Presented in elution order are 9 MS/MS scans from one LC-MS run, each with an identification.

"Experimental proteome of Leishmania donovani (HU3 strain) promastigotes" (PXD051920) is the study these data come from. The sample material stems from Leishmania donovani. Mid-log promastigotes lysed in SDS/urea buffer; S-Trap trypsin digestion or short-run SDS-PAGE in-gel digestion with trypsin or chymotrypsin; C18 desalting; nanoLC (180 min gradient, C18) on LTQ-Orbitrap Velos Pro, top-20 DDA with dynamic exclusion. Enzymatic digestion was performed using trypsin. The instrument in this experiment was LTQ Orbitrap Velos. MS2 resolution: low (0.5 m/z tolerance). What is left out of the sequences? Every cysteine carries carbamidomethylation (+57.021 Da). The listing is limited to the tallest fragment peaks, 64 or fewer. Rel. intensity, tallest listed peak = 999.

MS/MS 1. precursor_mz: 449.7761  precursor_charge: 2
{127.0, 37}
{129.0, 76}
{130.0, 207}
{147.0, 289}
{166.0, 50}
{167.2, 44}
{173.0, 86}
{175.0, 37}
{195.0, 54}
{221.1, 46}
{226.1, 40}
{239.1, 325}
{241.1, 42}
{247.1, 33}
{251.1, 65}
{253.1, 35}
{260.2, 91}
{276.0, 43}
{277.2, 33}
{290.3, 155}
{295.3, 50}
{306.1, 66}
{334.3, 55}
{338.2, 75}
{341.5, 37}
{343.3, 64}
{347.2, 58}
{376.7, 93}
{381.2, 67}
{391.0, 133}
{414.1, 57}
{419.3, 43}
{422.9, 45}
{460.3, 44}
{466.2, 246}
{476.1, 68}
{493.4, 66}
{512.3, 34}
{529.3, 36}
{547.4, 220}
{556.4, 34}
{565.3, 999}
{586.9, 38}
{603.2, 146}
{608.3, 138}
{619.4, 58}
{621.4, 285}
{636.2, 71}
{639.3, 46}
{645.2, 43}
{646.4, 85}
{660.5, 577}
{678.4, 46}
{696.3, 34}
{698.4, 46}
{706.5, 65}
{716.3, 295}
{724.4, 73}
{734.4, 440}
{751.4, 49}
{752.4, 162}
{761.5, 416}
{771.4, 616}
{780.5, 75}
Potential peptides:
  HTILSSIK (confidence 99%)
Chemical formula: C40H71N11O12; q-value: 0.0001
Fragment assignments: 147.0 is y1 | 260.2 is y2 | 347.2 is y3 | 547.4 is y5 | 660.5 is y6 | 761.5 is y7 | 239.1 is b2 | 639.3 is b6 | 752.4 is b7 | 376.7 is b7^2+ | 130.0 is y1-NH3 | 529.3 is y5-H2O | 221.1 is b2-H2O | 334.3 is b3-H2O | 621.4 is b6-H2O | 734.4 is b7-H2O

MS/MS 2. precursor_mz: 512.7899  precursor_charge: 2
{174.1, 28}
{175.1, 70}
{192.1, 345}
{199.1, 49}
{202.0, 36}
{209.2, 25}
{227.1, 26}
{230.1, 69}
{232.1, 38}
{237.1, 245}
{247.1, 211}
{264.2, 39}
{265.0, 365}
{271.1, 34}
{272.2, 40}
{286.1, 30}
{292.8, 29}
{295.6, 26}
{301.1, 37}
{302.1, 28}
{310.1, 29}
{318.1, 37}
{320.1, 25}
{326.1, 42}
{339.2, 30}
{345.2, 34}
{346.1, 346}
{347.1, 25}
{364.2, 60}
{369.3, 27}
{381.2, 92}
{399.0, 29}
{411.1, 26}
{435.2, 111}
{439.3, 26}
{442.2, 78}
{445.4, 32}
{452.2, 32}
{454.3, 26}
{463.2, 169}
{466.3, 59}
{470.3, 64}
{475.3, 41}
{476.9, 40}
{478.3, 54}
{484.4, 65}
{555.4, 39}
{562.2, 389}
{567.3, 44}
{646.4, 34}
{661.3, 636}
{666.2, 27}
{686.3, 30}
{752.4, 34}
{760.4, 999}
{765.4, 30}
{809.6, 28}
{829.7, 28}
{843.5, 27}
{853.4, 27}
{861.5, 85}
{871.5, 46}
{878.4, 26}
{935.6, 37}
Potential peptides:
  YTVVSNTLK (confidence 99%)
Chemical formula: C46H77N11O15; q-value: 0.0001
Fragment assignments: 475.3 is y4 | 562.2 is y5 | 661.3 is y6 | 760.4 is y7 | 381.2 is y7^2+ | 861.5 is y8 | 265.0 is b2 | 364.2 is b3 | 463.2 is b4 | 765.4 is b7 | 878.4 is b8 | 843.5 is y8-H2O | 247.1 is b2-H2O | 346.1 is b3-H2O | 646.4 is b6-H2O | 237.1 is a2 | 435.2 is a4

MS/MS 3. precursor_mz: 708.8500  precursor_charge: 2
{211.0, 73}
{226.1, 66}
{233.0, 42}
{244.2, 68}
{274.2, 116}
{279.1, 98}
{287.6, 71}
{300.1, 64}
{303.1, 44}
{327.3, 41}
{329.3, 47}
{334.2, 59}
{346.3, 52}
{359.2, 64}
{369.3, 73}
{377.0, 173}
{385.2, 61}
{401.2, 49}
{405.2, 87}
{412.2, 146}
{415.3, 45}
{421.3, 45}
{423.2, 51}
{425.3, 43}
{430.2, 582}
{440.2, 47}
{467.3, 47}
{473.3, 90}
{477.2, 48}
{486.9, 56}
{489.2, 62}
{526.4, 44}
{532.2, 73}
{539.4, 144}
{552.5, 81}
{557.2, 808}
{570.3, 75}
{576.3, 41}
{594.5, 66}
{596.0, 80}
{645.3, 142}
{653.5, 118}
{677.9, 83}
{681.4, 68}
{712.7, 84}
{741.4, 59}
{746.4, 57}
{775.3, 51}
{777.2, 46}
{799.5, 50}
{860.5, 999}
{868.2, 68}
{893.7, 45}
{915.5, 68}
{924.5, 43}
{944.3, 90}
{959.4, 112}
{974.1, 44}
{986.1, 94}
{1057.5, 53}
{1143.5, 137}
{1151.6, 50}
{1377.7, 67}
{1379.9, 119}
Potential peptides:
  TGDPSVPSSLAEEK (confidence 90%)
Chemical formula: C59H97N15O25; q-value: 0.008
Fragment assignments: 405.2 is y3 | 860.5 is y8 | 959.4 is y9 | 1143.5 is y11 | 274.2 is b3 | 557.2 is b6 | 741.4 is b8 | 746.4 is y7-NH3 | 440.2 is b5-H2O | 430.2 is a5 or y8^2+

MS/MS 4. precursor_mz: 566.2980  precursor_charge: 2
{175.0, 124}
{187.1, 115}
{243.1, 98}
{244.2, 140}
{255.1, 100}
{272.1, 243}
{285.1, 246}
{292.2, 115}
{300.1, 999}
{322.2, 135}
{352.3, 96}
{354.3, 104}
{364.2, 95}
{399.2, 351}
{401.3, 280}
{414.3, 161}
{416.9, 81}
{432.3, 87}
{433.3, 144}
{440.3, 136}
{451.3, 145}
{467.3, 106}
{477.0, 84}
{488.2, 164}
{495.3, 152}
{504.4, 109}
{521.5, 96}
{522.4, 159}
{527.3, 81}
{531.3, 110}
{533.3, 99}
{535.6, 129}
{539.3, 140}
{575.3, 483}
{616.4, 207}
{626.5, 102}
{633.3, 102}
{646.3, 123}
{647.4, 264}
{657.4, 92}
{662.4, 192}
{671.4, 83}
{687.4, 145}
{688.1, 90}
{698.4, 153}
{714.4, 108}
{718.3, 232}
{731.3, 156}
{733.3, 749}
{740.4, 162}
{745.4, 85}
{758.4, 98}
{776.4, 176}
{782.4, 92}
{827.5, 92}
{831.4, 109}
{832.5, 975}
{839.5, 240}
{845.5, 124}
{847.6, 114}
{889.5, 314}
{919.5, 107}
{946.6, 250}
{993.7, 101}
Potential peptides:
  LWVSASSPER (confidence 99%)
Chemical formula: C50H78N14O16; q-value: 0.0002
Fragment assignments: 175.0 is y1 | 401.3 is y3 | 488.2 is y4 | 575.3 is y5 | 646.3 is y6 | 733.3 is y7 | 832.5 is y8 | 416.9 is y8^2+ | 300.1 is b2 | 399.2 is b3 | 731.3 is b7 | 539.3 is b5-H2O | 272.1 is a2

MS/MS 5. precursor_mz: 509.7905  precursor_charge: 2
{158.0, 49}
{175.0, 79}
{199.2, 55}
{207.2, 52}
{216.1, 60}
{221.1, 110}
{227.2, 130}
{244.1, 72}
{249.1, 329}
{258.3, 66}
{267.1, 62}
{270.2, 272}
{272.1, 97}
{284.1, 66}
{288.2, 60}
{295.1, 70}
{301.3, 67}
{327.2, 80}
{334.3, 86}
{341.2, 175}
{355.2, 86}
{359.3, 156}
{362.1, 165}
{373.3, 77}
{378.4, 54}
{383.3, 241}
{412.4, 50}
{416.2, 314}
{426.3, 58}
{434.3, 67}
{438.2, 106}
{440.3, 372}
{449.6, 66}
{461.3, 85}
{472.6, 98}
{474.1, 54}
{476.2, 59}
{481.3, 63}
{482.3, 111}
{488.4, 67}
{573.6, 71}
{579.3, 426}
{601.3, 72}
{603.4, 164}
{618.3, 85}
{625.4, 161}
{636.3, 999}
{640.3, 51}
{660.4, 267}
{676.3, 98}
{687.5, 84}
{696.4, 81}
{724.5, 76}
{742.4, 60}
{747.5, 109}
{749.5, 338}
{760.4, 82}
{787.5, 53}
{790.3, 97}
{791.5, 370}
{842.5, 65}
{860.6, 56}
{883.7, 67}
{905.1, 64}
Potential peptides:
  GVIIGYGSPR (confidence 99%)
Chemical formula: C46H75N13O13; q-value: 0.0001
Fragment assignments: 175.0 is y1 | 272.1 is y2 | 359.3 is y3 | 416.2 is y4 | 579.3 is y5 | 636.3 is y6 | 749.5 is y7 | 481.3 is y9^2+ | 270.2 is b3 | 383.3 is b4 | 440.3 is b5 | 603.4 is b6 | 660.4 is b7 | 747.5 is b8 | 158.0 is y1-NH3 | 341.2 is y3-H2O | 618.3 is y6-H2O | 355.2 is a4

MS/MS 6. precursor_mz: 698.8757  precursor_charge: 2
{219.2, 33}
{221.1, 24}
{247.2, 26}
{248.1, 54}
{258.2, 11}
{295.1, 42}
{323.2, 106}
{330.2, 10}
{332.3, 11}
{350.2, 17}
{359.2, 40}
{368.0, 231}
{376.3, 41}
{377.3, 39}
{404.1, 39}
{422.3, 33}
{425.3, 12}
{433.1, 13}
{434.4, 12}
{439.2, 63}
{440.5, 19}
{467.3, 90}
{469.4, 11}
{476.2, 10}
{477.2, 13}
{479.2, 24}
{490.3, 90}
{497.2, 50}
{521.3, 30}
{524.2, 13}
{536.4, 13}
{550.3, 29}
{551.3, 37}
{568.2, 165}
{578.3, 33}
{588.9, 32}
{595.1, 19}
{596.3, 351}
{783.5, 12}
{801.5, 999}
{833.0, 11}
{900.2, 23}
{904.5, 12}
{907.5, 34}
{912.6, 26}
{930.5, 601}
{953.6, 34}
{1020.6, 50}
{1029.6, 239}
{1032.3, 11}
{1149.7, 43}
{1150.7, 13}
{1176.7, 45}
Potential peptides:
  GYFVEPTIIETK (confidence 99%)
Chemical formula: C66H101N13O20; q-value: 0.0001
Fragment assignments: 248.1 is y2 | 490.3 is y4 | 801.5 is y7 | 930.5 is y8 | 1029.6 is y9 | 1176.7 is y10 | 588.9 is y10^2+ | 221.1 is b2 | 368.0 is b3 | 467.3 is b4 | 596.3 is b5 | 907.5 is b8 | 1020.6 is b9 | 1149.7 is b10 | 359.2 is y3-H2O | 912.6 is y8-H2O | 578.3 is b5-H2O | 439.2 is a4 | 568.2 is a5 | 1150.7 is b10 isotope

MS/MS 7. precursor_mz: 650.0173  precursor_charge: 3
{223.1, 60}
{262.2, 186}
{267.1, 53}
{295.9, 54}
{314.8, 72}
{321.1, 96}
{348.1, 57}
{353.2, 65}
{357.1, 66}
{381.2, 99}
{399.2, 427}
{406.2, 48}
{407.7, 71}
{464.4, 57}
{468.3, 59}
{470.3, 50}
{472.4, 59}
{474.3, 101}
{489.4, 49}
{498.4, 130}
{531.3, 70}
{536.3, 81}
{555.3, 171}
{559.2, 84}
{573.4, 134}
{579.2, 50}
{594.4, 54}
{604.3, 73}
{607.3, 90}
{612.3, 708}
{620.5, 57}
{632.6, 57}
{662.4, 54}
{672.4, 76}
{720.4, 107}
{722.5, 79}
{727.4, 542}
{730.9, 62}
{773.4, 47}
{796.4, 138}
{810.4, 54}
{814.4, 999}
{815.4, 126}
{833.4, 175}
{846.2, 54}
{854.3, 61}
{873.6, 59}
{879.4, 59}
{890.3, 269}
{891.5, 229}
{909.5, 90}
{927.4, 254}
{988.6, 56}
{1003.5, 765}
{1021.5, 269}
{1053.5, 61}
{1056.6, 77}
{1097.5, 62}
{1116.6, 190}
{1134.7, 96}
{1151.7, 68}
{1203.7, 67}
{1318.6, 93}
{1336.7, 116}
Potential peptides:
  EGSTLHLIGLLSDGGVHSR (confidence 99%)
Chemical formula: C83H138N26O28; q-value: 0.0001
Fragment assignments: 262.2 is y2 | 399.2 is y3 | 498.4 is y4 | 555.3 is y5 | 612.3 is y6 | 727.4 is y7 | 814.4 is y8 | 407.7 is y8^2+ | 927.4 is y9 | 464.4 is y9^2+ | 1097.5 is y11 | 662.4 is y13^2+ | 730.9 is y14^2+ | 1021.5 is b10 | 1134.7 is b11 | 1336.7 is b13 | 381.2 is y3-H2O | 594.4 is y6-H2O | 796.4 is y8-H2O | 909.5 is y9-H2O | 357.1 is b4-H2O | 470.3 is b5-H2O | 720.4 is b7-H2O | 833.4 is b8-H2O | 1003.5 is b10-H2O | 1116.6 is b11-H2O | 1203.7 is b12-H2O | 1318.6 is b13-H2O | 559.2 is y16^3+ or b11-H2O^2+ | 607.3 is b6-H2O or y18^3+ | 815.4 is y8 isotope

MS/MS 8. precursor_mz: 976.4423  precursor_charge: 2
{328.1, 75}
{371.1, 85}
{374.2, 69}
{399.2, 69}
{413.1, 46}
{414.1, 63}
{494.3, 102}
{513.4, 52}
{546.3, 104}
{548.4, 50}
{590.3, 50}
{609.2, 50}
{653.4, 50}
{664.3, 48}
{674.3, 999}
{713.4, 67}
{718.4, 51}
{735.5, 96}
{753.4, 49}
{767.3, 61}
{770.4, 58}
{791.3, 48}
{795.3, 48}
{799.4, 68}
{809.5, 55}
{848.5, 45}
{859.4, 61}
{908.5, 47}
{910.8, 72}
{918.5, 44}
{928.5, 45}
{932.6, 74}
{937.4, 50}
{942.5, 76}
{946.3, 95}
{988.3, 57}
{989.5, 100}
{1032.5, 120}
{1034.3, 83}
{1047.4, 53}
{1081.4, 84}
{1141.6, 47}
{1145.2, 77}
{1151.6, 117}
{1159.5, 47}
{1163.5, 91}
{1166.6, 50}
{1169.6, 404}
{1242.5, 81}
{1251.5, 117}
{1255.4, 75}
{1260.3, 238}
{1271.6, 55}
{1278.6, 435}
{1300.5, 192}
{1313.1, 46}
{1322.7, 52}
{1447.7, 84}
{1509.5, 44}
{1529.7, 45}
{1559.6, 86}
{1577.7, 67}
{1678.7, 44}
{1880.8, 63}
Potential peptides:
  EDFLFMHNEDPMAVEK (confidence 99%)
Chemical formula: C86H126N20O28S2; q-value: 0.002
Fragment assignments: 674.3 is y6 | 918.5 is y8 | 1032.5 is y9 | 1169.6 is y10 | 1300.5 is y11 | 1447.7 is y12 | 1034.3 is b8 | 1163.5 is b9 | 1278.6 is b10 | 1577.7 is b13 | 1151.6 is y10-H2O | 374.2 is b3-H2O | 1559.6 is b13-H2O

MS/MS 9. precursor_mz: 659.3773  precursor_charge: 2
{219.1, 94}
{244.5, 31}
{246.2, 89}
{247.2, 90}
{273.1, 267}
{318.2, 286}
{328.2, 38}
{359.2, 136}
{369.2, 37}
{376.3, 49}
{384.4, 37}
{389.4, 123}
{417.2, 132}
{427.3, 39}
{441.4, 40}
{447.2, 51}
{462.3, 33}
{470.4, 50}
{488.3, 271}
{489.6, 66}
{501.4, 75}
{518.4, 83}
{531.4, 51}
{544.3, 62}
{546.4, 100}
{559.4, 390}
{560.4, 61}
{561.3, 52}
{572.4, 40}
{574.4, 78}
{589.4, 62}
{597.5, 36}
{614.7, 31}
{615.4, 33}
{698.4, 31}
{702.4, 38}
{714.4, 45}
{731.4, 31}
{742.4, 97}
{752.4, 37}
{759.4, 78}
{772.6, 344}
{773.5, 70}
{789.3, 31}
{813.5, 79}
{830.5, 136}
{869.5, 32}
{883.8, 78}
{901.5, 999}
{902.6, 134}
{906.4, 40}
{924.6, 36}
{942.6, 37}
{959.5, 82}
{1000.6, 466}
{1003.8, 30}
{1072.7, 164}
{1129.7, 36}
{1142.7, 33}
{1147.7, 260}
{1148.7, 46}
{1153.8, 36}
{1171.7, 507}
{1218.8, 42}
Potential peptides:
  VAFVENVAELVK (confidence 99%)
Chemical formula: C61H100N14O18; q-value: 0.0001
Fragment assignments: 246.2 is y2 | 359.2 is y3 | 488.3 is y4 | 559.4 is y5 | 772.6 is y7 | 901.5 is y8 | 1000.6 is y9 | 1147.7 is y10 | 574.4 is y10^2+ | 1218.8 is y11 | 318.2 is b3 | 417.2 is b4 | 546.4 is b5 | 759.4 is b7 | 830.5 is b8 | 959.5 is b9 | 1072.7 is b10 | 1171.7 is b11 | 1129.7 is y10-H2O | 742.4 is b7-NH3 | 389.4 is a4 | 518.4 is a5 | 731.4 is a7 | 560.4 is y5 isotope | 773.5 is y7 isotope | 902.6 is y8 isotope | 1148.7 is y10 isotope